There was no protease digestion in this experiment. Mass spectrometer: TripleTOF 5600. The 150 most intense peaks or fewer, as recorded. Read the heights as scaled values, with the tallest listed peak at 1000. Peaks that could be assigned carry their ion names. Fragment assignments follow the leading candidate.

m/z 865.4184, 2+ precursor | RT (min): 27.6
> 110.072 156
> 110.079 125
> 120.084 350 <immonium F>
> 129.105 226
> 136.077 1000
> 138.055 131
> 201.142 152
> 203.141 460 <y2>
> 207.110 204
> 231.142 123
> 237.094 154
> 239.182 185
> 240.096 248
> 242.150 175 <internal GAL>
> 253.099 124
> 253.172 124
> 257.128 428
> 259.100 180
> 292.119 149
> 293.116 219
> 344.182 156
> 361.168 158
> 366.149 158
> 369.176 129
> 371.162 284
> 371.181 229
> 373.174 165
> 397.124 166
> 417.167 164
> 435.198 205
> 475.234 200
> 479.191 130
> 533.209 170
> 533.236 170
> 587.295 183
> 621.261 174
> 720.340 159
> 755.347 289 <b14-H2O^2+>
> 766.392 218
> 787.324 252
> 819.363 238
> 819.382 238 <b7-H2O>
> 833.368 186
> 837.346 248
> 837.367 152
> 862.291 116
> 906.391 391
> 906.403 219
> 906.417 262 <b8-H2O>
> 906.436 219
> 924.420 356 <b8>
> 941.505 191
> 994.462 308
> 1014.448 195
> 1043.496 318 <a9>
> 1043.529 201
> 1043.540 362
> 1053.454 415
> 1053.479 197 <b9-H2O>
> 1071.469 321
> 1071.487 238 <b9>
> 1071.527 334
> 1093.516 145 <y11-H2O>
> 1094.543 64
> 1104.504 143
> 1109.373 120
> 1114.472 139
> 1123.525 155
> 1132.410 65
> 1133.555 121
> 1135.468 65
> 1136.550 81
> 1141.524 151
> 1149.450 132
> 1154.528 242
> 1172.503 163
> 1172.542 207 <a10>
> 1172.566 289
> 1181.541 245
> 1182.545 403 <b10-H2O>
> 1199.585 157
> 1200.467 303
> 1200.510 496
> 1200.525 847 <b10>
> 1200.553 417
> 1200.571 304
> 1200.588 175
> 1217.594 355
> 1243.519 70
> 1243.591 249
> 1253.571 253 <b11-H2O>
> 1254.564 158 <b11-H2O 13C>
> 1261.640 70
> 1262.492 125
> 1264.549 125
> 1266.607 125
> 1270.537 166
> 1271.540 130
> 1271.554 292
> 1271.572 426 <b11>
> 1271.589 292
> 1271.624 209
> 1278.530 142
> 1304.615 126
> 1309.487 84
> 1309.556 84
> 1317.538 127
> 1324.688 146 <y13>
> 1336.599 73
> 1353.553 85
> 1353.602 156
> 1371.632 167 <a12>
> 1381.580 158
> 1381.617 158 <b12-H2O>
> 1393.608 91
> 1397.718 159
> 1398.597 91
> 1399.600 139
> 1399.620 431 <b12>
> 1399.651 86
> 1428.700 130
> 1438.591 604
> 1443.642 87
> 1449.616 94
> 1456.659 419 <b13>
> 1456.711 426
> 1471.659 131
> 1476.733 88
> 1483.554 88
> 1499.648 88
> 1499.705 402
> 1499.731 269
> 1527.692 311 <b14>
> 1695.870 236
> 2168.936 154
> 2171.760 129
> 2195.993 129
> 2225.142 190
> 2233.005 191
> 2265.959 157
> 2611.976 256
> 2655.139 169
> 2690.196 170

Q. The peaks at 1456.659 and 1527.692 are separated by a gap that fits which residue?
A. Measured gap 71.033 versus residue mass 71.037: a match to alanine (A).

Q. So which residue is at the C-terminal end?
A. A (alanine).

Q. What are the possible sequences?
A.
#1 EEFGRFASFEAQGALA, probability 99%

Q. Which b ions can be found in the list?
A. b8, b9, b10, b11, b12, b13 and b14.

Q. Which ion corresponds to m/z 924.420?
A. m/z 924.420 is due to b8, that is, the first 8 residues (EEFGRFAS), charge 1+.

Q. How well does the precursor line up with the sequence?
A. That is an error of +6.6 ppm, since the calculated m/z is 865.4127.

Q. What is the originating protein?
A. HLA class II histocompatibility antigen, DR alpha chain (HLA-DRA, P01903), residues 71 to 86.